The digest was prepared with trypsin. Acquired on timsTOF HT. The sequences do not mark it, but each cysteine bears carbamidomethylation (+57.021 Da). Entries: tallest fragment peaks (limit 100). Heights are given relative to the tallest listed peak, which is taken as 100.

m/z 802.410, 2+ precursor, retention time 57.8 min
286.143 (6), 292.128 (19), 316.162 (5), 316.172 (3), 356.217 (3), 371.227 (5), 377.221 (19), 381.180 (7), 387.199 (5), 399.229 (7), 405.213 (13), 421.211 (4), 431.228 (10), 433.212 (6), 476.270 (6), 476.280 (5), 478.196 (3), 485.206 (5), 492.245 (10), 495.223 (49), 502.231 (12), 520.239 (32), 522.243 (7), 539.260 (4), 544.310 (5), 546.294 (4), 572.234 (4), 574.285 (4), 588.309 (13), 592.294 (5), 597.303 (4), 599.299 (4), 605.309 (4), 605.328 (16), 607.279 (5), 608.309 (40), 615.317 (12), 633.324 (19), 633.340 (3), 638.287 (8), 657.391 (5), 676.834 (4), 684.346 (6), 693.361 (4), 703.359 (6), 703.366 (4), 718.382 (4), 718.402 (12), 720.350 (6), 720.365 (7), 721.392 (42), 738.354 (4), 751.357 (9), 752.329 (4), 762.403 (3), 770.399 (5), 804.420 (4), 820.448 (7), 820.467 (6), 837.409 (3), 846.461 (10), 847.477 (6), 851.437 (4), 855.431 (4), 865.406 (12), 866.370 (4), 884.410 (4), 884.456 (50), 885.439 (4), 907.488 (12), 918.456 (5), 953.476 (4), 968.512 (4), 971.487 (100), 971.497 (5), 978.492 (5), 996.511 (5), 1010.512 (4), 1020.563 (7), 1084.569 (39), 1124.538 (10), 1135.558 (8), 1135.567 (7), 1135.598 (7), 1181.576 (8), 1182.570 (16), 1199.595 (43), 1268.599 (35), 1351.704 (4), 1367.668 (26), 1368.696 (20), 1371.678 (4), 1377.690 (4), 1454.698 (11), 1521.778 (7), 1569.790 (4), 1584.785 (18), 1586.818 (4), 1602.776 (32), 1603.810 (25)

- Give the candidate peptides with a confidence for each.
  SFGLDISYLINM[Oxidation]SK
Estimated probability: 0.99
Alternative assignments: none in contention

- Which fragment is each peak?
  971.487	y8
884.456	y7
495.223	y4
1199.595	y10
721.392	y6
608.309	y5
1084.569	y9
520.239	b5
1603.810	prec
377.221	a4
633.324	b6
292.128	b3
605.328	a6
1182.570	y10-NH3
405.213	b4
615.317	b6-H2O
907.488	y8-CH4SO
502.231	b5-H2O
865.406	b8-H2O
492.245	a5
431.228	y4-CH4SO
1181.576	y10-H2O
381.180	y3
1135.598	y10-CH4SO
720.350	b7
978.492	b9-H2O
657.391	y6-CH4SO
544.310	y5-CH4SO
387.199	b4-H2O
996.511	b9
1351.704	y12-H2O
968.512	a9
676.834	y12-NH3(2+)
953.476	y8-H2O
478.196	y4-NH3

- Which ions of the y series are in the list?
  y3, y4, y5, y6, y7, y8, y9 and y10.

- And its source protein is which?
  Type IX secretion system protein PorV domain-containing protein (D1631_08170, A0A3M7LDE2), residues 348 to 361.

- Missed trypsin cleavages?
  No site was missed.